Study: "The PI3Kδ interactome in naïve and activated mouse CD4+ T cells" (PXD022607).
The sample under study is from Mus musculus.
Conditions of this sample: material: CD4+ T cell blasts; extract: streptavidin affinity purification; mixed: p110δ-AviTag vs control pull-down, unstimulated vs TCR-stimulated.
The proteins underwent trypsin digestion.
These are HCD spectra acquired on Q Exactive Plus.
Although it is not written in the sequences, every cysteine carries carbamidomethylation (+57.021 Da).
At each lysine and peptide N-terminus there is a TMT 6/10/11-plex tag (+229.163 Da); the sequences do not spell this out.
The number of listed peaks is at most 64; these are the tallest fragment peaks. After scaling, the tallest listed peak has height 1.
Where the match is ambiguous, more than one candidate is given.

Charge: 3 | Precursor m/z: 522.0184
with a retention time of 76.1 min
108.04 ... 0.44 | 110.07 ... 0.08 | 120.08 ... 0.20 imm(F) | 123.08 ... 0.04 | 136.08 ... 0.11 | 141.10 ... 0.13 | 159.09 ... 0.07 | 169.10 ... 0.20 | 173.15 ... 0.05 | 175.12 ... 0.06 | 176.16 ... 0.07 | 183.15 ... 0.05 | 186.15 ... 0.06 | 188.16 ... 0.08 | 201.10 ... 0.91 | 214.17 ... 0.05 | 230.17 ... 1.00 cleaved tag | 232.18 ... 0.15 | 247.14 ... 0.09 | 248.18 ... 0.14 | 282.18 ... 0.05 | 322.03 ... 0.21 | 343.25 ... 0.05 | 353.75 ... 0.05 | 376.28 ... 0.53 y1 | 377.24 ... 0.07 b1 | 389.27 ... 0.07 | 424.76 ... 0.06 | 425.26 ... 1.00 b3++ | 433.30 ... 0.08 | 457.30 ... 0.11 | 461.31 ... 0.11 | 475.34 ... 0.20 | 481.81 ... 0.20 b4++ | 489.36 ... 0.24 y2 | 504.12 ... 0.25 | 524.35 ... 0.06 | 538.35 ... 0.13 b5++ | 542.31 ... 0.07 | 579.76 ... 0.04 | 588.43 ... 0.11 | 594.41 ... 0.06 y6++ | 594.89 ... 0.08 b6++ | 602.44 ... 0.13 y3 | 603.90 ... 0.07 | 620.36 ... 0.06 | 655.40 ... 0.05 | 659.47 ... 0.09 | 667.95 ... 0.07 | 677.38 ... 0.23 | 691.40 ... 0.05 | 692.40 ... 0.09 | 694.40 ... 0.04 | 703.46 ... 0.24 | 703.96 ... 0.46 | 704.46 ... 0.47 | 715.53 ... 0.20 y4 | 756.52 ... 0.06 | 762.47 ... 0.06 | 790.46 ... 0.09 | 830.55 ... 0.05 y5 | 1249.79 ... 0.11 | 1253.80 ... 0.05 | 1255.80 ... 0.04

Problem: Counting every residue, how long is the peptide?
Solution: 7 residues.

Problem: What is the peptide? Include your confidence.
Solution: FKDLLLK
Chance of being right: 99%

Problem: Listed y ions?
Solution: y1, y2, y3, y4, y5 and y6.

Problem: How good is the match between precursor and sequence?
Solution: The m/z should be 522.0196 in theory, so the error is -2.2 ppm.

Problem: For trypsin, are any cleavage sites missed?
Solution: The sequence shows 1: after K2.